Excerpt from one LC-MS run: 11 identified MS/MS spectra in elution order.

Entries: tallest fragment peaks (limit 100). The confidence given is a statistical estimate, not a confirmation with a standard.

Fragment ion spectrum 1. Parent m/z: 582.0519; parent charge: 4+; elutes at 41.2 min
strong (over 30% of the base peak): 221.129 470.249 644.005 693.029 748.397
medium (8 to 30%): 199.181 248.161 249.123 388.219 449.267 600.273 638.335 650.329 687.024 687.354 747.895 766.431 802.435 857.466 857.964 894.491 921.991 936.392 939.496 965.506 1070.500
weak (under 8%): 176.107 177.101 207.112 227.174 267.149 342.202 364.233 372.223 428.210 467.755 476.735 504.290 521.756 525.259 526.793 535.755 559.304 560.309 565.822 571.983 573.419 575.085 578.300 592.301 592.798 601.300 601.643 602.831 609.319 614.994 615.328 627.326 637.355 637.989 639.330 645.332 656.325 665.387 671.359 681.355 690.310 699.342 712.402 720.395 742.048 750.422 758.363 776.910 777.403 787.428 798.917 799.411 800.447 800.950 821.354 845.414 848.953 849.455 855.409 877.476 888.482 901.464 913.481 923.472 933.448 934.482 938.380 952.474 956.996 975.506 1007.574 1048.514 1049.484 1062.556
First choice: TFFSENGLREHLQTHRGPAK
Confidence in the match: confident, 99%
Fragment assignments: 221.129 a2+ | 249.123 b2+ | 372.223 y4+ | 504.290 y9++ | 571.983 y15+++ | 614.994 y16+++ | 615.328 y16+++ isotope | 644.005 y17+++ | 665.387 y6+ | 693.029 y18+++ | 742.048 y19+++ | 766.431 y7+ | 800.447 y14++ | 800.950 y14++ isotope | 848.953 y15-NH3++ | 849.455 y15-NH3++ isotope | 857.466 y15++ | 857.964 y15++ isotope | 877.476 y8-NH3+ | 894.491 y8+ | 913.481 y16-NH3++ | 921.991 y16++ | 956.996 y17-NH3++ | 965.506 y17++ | 1007.574 y9+

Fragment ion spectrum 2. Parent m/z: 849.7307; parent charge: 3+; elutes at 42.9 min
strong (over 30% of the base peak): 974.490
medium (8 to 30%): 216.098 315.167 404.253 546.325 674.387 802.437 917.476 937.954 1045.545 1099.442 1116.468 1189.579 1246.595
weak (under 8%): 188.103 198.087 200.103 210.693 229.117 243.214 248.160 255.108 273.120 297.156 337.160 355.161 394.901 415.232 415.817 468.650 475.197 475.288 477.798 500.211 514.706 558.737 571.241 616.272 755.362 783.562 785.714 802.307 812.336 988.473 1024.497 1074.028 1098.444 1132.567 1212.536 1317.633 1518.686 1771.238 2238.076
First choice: NTVC[+57.0215]PEQSEALAGGSAGDGAQAAGVTK via the M+1 peak
Confidence in the match: probable, 90%
Fragment assignments: 188.103 a2+ | 198.087 b2-H2O+ | 200.103 int AQ | 216.098 b2+ | 248.160 y2+ | 273.120 int AGGS | 297.156 b3-H2O+ | 315.167 b3+ | 355.161 int PEQ | 404.253 y4+ | 475.197 b4+ | 475.288 y5+ | 546.325 y6+ | 571.241 int PEQSE | 674.387 y7+ | 802.437 y9+ | 812.336 b7-NH3+ | 917.476 y10+ | 974.490 y11+ | 1045.545 y12+ | 1098.444 b10-H2O+ | 1099.442 b10-NH3+ | 1116.468 b10+ | 1132.567 y13+ | 1189.579 y14+ | 1212.536 b11-NH3+ | 1246.595 y15+ | 1317.633 y16+

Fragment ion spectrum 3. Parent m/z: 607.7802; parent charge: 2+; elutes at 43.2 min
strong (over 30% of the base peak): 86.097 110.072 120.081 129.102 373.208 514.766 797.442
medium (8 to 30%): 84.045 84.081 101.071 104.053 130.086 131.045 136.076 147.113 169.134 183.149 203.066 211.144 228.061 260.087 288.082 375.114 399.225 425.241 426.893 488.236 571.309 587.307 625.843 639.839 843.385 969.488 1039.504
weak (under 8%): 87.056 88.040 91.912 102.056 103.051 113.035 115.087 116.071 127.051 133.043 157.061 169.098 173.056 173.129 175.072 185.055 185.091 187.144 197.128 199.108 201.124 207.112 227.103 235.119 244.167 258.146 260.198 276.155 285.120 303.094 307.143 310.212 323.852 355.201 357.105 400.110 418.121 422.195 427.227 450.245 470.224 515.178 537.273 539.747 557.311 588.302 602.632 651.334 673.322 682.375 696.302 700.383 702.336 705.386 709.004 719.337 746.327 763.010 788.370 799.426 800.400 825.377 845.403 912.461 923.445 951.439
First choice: [+43.0058]-SDGDPIVDPEK
Confidence in the match: confident, 99%
Fragment assignments: 84.045 imm E-H2O | 84.081 imm K-NH3 | 86.097 imm L/I | 88.040 imm D | 102.056 imm E | 103.051 a1+ | 129.102 y1-H2O+ | 130.086 y1-NH3+ | 131.045 b1+ | 147.113 y1+ | 228.061 b2-H2O+ | 258.146 y2-H2O+ | 276.155 y2+ | 288.082 int DGD | 303.094 b3+ | 310.212 int PIV | 355.201 y3-H2O+ | 373.208 y3+ | 399.225 y7++ | 400.110 b4-H2O+ | 418.121 b4+ | 425.241 int DPIV | 470.224 y4-H2O+ | 488.236 y4+ | 515.178 b5+ | 587.307 y5+ | 651.334 int PIVDPE | 682.375 y6-H2O+ | 700.383 y6+ | 797.442 y7+ | 912.461 y8+ | 969.488 y9+

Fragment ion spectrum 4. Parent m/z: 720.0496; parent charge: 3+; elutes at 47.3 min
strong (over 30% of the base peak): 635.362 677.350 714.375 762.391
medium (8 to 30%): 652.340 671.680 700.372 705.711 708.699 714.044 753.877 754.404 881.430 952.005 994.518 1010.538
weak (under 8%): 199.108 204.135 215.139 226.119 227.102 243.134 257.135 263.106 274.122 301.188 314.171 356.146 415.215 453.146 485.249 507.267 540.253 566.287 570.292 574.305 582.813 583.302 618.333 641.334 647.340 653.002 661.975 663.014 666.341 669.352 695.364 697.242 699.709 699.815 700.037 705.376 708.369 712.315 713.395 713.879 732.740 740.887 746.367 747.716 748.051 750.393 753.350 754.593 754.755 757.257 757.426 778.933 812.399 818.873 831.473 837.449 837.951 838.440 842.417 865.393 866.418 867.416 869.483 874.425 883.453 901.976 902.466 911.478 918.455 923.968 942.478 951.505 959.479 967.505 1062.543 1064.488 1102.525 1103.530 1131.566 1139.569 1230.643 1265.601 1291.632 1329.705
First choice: [+43.0058]-GRVETSRVVHIMDFQRGK
Confidence in the match: confident, 99%
Fragment assignments: 204.135 y2+ | 257.135 b2+ | 415.215 b7++ | 485.249 b4+ | 566.287 y9++ | 574.305 b10-NH3++ | 582.813 b10++ | 618.333 y5-NH3+ | 635.362 y5+ | 714.044 prec-H2O+++ | 714.375 prec-NH3+++ | 750.393 y6+ | 753.877 b13-NH3++ | 762.391 b13++ | 812.399 b7-NH3+ | 837.449 y14++ | 837.951 y14++ isotope | 881.430 y7+ | 901.976 y15++ | 911.478 b8-NH3+ | 951.505 y16++ | 952.005 y16++ isotope | 994.518 y8+ | 1010.538 b9-NH3+ | 1131.566 y9+ | 1230.643 y10+ | 1329.705 y11+

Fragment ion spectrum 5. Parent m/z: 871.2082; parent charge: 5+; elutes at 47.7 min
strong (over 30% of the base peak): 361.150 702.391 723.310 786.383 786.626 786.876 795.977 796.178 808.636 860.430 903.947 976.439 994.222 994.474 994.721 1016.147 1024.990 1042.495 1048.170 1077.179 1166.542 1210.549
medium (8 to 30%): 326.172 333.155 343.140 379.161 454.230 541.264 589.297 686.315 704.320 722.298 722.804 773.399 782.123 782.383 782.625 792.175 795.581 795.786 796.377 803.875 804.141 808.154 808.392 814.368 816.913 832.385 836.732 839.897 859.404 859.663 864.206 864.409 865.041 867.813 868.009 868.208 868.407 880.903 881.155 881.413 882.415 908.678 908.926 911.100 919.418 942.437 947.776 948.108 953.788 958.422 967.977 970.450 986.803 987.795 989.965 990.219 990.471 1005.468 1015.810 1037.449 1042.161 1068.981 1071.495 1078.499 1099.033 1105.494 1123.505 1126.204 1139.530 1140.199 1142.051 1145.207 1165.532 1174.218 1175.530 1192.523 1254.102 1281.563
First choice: FGSSPLDQSGFSPSVQSHSHSFNQSSSSQWRQGTPSSQRK
Confidence in the match: confident, 99%
Fragment assignments: 326.172 int PLD | 361.150 b4-H2O+ | 379.161 b4+ | 454.230 int PLDQ | 541.264 int PLDQS | 589.297 b6+ | 686.315 b7-H2O+ | 702.391 y6+ | 704.320 b7+ | 773.399 y13++ | 808.392 y14-NH3++ | 814.368 b8-H2O+ | 816.913 y14++ | 832.385 b8+ | 860.430 y15++ | 867.813 prec-NH3^5 | 868.009 prec-NH3^5 isotope | 868.208 prec-NH3^5 2nd isotope | 868.407 prec-NH3^5 3rd isotope | 903.947 y16++ | 911.100 y24+++ | 919.418 b9+ | 953.788 y25+++ | 958.422 b10-H2O+ | 967.977 y17++ | 976.439 b10+ | 986.803 y26+++ | 1015.810 y27+++ | 1016.147 y27+++ isotope | 1024.990 y18++ | 1048.170 y28+++ | 1077.179 y29+++ | 1105.494 b11-H2O+ | 1123.505 b11+ | 1126.204 y30+++ | 1142.051 y20++ | 1145.207 y31+++ | 1174.218 y32+++ | 1192.523 b12-H2O+ | 1210.549 b12+ | 1254.102 y22++

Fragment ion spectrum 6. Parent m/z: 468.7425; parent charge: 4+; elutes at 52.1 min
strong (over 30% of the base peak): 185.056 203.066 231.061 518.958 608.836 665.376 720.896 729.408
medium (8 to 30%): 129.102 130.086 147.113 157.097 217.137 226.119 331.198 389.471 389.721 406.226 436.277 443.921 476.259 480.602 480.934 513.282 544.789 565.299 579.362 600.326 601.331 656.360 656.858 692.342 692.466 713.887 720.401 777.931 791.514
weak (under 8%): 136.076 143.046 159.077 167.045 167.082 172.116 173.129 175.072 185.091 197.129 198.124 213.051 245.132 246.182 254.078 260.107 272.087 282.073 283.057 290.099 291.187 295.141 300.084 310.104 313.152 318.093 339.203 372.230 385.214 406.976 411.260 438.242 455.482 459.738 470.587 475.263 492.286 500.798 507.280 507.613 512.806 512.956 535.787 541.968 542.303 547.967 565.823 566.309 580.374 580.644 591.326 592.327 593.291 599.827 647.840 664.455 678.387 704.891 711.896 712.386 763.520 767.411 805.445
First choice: DDSPQLSEELRRAVEK
Confidence in the match: confident, 99%
Fragment assignments: 129.102 y1-H2O+ | 130.086 y1-NH3+ | 147.113 y1+ | 157.097 int SP-CO | 167.082 int SP-H2O | 185.091 int SP | 198.124 int PQ-CO | 203.066 a2+ | 213.051 b2-H2O+ | 226.119 int PQ | 231.061 b2+ | 290.099 a3+ | 291.187 y7+++ | 295.141 int SPQ-H2O | 300.084 b3-H2O+ | 313.152 int SPQ | 318.093 b3+ | 339.203 int PQL | 389.471 y13++++ | 389.721 y13++++ isotope | 406.226 y10+++ | 436.277 y7++ | 443.921 y11+++ | 492.286 y8-NH3++ | 500.798 y8++ | 518.958 y13+++ | 547.967 y14+++ | 599.827 y10-H2O++ | 600.326 y10-NH3++ | 608.836 y10++ | 665.376 y11++ | 720.401 y12-H2O++ | 720.896 y12-NH3++ | 729.408 y12++ | 777.931 y13++

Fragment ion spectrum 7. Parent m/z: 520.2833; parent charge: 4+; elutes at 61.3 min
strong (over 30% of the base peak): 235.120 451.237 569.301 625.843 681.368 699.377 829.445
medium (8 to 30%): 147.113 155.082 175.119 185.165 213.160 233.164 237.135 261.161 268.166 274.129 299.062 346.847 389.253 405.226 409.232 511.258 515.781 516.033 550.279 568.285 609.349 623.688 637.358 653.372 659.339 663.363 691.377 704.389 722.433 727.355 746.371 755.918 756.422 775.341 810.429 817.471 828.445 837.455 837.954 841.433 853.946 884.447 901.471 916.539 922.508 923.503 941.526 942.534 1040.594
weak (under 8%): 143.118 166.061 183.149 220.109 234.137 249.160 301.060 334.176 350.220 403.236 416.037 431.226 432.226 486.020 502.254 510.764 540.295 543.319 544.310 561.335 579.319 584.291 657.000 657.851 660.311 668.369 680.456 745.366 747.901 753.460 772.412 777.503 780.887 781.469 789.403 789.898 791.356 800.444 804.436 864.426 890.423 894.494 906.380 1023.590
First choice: HPGIYLFLVHPNEMVRR
Confidence in the match: confident, 99%
Fragment assignments: 155.082 int PG | 175.119 y1+ | 185.165 int LV-CO | 213.160 int LV | 233.164 int LF-CO | 235.120 b2+ | 237.135 int VH | 261.161 int LF | 268.166 int PGI | 274.129 b3-H2O+ | 334.176 int GIY | 346.847 y8+++ | 350.220 int LVH | 405.226 b4+ | 431.226 int PGIY | 451.237 y7++ | 486.020 y16++++ | 510.764 y8-H2O++ | 511.258 y8-NH3++ | 515.781 prec-H2O++++ | 516.033 prec-NH3++++ | 540.295 a5+ | 543.319 y4-H2O+ | 544.310 y4-NH3+ | 550.279 b14+++ | 561.335 y4+ | 568.285 b5+ | 569.301 y9++ | 625.843 y10++ | 663.363 b6-H2O+ | 681.368 b6+ | 699.377 y11++ | 727.355 int PNEMVR | 755.918 y12++ | 756.422 y12++ isotope | 800.444 a7+ | 810.429 b7-H2O+ | 828.445 b7+ | 837.455 y13++ | 837.954 y13++ isotope | 884.447 y7-NH3+ | 901.471 y7+ | 922.508 y15++ | 923.503 b8-H2O+ | 941.526 b8+ | 1040.594 b9+

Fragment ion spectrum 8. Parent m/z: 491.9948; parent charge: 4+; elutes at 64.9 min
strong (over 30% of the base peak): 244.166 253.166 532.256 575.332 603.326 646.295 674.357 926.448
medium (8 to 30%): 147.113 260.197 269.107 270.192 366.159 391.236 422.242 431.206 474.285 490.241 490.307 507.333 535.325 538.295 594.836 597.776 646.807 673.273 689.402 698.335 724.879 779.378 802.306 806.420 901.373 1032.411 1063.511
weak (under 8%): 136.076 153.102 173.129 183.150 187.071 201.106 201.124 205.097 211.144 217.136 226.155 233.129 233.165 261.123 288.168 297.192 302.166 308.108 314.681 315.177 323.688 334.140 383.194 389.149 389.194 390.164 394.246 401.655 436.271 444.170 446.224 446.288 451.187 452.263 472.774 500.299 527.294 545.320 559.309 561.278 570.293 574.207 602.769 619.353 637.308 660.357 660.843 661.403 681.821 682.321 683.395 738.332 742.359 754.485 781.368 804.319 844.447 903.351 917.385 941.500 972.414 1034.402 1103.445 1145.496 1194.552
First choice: LRFGEAPMHFC[+57.0215]EVMLK
Confidence in the match: confident, 99%
Fragment assignments: 147.113 y1+ | 187.071 int GE | 205.097 int FG | 253.166 b2-NH3+ | 260.197 y2+ | 269.107 int MH | 270.192 b2+ | 302.166 b5++ | 308.108 int FC[+57.0215] | 334.140 int FGE | 366.159 int PMH | 389.149 int C[+57.0215]EV | 391.236 y3+ | 431.206 y10+++ | 446.288 a4+ | 474.285 b4+ | 490.241 int RFGE | 490.307 y4+ | 532.256 y8++ | 574.207 int HFC[+57.0215]E | 575.332 a5+ | 597.776 y9++ | 603.326 b5+ | 619.353 y5+ | 674.357 b6+ | 681.821 y11++ | 682.321 y11++ isotope | 738.332 b12++ | 779.378 y6+ | 802.306 int PMHFC[+57.0215]E | 926.448 y7+ | 1063.511 y8+ | 1194.552 y9+

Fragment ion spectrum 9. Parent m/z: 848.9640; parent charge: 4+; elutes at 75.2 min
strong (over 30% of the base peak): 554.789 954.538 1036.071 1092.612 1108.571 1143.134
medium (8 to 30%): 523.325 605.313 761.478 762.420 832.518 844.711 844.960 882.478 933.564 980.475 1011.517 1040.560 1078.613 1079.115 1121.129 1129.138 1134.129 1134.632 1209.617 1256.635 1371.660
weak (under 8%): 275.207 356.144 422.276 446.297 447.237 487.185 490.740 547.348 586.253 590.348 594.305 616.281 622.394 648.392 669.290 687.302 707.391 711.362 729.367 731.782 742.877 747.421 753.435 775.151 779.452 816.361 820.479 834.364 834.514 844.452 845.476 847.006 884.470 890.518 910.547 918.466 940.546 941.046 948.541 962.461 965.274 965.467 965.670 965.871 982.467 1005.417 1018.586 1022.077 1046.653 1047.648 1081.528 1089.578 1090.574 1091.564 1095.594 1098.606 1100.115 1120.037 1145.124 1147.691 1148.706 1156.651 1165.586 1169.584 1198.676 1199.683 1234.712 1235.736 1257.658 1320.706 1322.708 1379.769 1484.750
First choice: LRLQAQSLSTVGPRLASEYLTPEEMVTFKK
Confidence in the match: probable, 90%
Fragment assignments: 275.207 y2+ | 356.144 int PEE | 422.276 y3+ | 487.185 int PEEM | 523.325 y4+ | 554.789 y9++ | 586.253 int PEEMV | 590.348 b11-H2O++ | 605.313 y10++ | 622.394 y5+ | 687.302 int PEEMVT | 753.435 y6+ | 762.420 b21+++ | 779.452 b7-H2O+ | 844.452 prec-H2O++++ | 844.711 prec-NH3++++ | 844.960 prec-NH3++++ isotope | 882.478 y7+ | 910.547 b8+ | 954.538 b18++ | 1011.517 y8+ | 1036.071 b19++ | 1089.578 y19-H2O++ | 1092.612 b20++ | 1108.571 y9+ | 1134.129 b21-H2O++ | 1134.632 b21-NH3++ | 1143.134 b21++ | 1209.617 y10+ | 1320.706 b24++ | 1322.708 y11+

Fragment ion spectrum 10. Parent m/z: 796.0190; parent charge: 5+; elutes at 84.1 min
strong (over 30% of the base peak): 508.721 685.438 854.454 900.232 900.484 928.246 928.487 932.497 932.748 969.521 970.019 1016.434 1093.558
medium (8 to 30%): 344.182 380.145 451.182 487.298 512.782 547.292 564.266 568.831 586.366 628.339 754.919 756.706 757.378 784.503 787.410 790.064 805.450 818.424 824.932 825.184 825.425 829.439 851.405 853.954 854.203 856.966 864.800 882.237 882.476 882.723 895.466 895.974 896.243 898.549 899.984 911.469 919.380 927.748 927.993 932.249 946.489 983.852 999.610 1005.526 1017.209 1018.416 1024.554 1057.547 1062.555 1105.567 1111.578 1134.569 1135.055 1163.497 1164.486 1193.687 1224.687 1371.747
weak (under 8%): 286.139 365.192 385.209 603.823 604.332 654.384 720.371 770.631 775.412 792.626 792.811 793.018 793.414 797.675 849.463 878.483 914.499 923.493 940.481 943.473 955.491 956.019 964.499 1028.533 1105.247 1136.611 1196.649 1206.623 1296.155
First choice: SYEALVQHVIEDHERIGYQVTAMIGHTNVVVPRSK
Confidence in the match: confident, 99%
Fragment assignments: 380.145 b3+ | 451.182 b4+ | 487.298 y4+ | 564.266 b5+ | 568.831 y10++ | 586.366 y5+ | 685.438 y6+ | 754.919 y14++ | 756.706 b19+++ | 784.503 y7+ | 805.450 y15++ | 864.800 y23+++ | 898.549 y8+ | 983.852 y26+++ | 999.610 y9+ | 1062.555 y28+++ | 1105.247 y29+++ | 1134.569 b19++ | 1193.687 y11+

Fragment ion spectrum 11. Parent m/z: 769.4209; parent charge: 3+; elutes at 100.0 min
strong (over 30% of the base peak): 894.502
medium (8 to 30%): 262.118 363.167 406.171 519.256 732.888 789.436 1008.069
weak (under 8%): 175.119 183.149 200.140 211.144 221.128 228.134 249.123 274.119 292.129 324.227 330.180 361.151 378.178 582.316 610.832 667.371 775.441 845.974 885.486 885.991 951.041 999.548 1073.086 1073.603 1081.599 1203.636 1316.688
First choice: [+43.0058]-TFNLPLLMLGGGGYTIRNVAR
Confidence in the match: confident, 99%
Fragment assignments: 175.119 y1+ | 183.149 int LP-CO | 200.140 int NL-CO | 211.144 int LP | 228.134 int NL | 262.118 int FN | 274.119 b2-H2O+ | 292.129 b2+ | 324.227 int LPL | 378.178 a3+ | 406.171 b3+ | 519.256 b4+ | 582.316 y11++ | 610.832 y12++ | 667.371 y13++ | 732.888 y14++ | 789.436 y15++ | 845.974 y16++ | 885.991 y17-NH3++ | 894.502 y17++ | 951.041 y18++ | 999.548 y19-NH3++ | 1008.069 y19++ | 1073.086 y20-NH3++ | 1081.599 y20++

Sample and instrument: Source organism: Homo sapiens. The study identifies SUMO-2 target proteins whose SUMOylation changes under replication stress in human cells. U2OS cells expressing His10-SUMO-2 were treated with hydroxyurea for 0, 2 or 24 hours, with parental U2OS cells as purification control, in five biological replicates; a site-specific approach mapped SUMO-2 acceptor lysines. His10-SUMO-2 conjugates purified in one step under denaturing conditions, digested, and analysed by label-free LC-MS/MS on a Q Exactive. Digested with trypsin. The experiment used HCD for fragmentation.